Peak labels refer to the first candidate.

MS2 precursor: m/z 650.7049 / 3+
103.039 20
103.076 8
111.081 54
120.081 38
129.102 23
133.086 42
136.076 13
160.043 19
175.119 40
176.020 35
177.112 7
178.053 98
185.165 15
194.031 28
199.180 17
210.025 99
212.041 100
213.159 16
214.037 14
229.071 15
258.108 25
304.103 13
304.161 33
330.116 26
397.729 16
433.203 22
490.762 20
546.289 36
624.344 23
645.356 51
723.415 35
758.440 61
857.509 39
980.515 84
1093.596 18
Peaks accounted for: 175.119 (y1), 258.108 (int AAD), 304.161 (y2), 397.729 (b8^2+), 433.203 (y3), 490.762 (b10^2+), 546.289 (y4), 624.344 (b6), 645.356 (y5), 723.415 (b7), 758.440 (y6), 857.509 (y7), 980.515 (b10), 1093.596 (b11)
Rank 1: LRAPDAVAADIVLVLEER (secure, 99%)
Modified residues: none | Elemental formula: C86H148N24O27 | Monoisotopic mass: 1949.0946 Da | Error: -0.9 ppm | Matched intensity: 42% | Bonds covered: 11 of 17 | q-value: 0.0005

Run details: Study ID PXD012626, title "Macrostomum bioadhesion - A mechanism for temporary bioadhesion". This one is from Macrostomum lignano. Sample conditions: strain: DV1; material: adhesive footprints. The peptides result from digestion with trypsin. Precursors were fragmented using HCD; instrument: Q Exactive.